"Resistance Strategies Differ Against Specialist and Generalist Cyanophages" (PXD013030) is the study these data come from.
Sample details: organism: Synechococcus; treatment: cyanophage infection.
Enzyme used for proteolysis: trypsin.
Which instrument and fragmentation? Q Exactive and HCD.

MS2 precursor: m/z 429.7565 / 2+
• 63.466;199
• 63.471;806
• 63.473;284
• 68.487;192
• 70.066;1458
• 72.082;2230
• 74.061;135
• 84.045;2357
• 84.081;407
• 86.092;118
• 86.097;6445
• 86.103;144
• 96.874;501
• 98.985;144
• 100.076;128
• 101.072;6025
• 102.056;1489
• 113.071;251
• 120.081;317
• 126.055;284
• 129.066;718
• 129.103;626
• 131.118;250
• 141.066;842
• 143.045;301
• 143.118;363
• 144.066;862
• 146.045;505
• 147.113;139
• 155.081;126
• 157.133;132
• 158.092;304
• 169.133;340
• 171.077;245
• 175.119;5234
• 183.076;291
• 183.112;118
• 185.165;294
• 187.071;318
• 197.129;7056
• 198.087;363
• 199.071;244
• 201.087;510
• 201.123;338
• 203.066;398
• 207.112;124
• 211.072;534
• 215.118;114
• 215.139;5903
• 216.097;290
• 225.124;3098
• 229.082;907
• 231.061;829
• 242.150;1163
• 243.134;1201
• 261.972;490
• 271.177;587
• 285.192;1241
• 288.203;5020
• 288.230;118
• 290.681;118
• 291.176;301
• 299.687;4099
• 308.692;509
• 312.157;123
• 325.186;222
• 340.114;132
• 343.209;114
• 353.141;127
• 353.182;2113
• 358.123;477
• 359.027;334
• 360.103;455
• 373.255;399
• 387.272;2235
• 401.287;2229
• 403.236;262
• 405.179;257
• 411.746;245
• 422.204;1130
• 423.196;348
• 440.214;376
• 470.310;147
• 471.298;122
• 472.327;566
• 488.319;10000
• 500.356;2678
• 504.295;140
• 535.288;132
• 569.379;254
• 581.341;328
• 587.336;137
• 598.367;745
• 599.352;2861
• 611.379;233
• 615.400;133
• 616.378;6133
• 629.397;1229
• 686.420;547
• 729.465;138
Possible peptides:
1. ELQSLLR | almost certain
Modified residues: none | Explained intensity: 63% | Cleavages seen: 6 of 6 | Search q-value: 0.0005 | Neutral mass: 857.498 Da | Order taken from the database: none
Peak annotations: 84.045 -> imm(E-H2O), 86.097 -> imm(L/I), 101.072 -> imm(Q), 102.056 -> a1, 158.092 -> y1-NH3, 175.119 -> y1, 183.112 -> int(SL-H2O), 198.087 -> int(QS-H2O), 201.123 -> int(SL), 215.139 -> a2, 216.097 -> int(QS), 225.124 -> b2-H2O, 242.150 -> int(LQ), 243.134 -> b2, 271.177 -> y2-NH3, 288.203 -> y2, 299.687 -> y5-H2O²⁺, 308.692 -> y5²⁺, 353.182 -> b3-H2O, 401.287 -> y3, 440.214 -> b4-H2O, 470.310 -> y4-H2O, 488.319 -> y4, 598.367 -> y5-H2O, 599.352 -> y5-NH3, 616.378 -> y5, 729.465 -> y6